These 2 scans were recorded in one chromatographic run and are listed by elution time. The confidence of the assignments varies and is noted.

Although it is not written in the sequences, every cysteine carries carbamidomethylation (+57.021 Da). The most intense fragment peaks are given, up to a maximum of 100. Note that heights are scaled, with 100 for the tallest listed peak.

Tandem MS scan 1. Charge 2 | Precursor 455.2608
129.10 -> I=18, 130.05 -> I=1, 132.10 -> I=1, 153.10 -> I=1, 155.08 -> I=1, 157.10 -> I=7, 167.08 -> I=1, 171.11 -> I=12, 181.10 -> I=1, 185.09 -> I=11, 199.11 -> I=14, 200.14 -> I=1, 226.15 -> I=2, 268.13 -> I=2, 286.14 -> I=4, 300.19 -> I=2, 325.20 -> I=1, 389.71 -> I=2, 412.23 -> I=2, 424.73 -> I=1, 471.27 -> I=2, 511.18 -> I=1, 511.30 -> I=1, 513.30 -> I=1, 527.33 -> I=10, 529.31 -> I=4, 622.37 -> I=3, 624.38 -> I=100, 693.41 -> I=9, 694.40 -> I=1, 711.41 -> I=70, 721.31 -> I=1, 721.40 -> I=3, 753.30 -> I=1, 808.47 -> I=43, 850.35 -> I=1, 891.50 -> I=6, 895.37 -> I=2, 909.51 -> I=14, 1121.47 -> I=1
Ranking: {"TPSPARPAL": "almost certain"}
Elemental formula: C40H68N12O12
Theoretical neutral mass: 908.5080 Da
Bond coverage: 6 of 8
Species: Homo sapiens
Fragment assignments: y1 = 132.10, y3 = 300.19, y5 = 527.33, y6 = 624.38, y7 = 711.41, y8 = 808.47, b2 = 199.11, b3 = 286.14, b8 2+ = 389.71, y7-H2O = 693.41, b2-H2O = 181.10, b3-H2O = 268.13, a2 = 171.11, parent = 909.51, int PS-CO = 157.10, int PS-H2O = 167.08, int PS = 185.09, int PAR = 325.20, int SPAR = 412.23

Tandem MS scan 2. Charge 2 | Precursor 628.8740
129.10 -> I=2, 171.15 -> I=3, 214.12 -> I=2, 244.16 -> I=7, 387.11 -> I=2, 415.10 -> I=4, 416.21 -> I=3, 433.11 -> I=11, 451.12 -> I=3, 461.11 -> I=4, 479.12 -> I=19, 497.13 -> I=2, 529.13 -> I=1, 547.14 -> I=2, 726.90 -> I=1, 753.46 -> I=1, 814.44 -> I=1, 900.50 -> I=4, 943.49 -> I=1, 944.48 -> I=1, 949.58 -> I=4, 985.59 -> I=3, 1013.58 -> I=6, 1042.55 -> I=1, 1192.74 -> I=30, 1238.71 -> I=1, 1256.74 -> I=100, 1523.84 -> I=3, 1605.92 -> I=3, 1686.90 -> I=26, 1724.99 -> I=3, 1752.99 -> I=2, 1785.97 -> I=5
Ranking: {"RVLPSSLM(+15.99)LPK": "more likely than not", "VNMADKKILKP": "less likely"}
More than one sequence is compatible with the scan.
Fragment assignments (best match): y2 = 244.16, b7 = 753.46, b8 = 900.50, b9 = 1013.58, y1-H2O = 129.10, b9-CH4SO = 949.58, a9 = 985.59, parent = 1256.74

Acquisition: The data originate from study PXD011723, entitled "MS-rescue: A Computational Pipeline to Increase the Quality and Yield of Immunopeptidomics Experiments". Organism(s): Homo sapiens. Immunopeptidomics of the Jurkat T-cell leukemia line, in which HLA class I peptides were isolated after cell lysis with different detergents at concentrations above or below their critical micelle concentration. The data serve to test a computational pipeline that refines peptide-spectrum assignment using the HLA allele binding specificities of the cell line. Experimental condition: strain: Jurkat; material: cells; health: T-cell acute lymphoblastic leukemia; treatment: lysis with sodium deoxycholate; dose: 0.25% (w/v); extract: HLA class I immunoprecipitation (W6/32); fraction: pooled even fractions. The samples were not digested with a protease. Recorded on Orbitrap Fusion Lumos.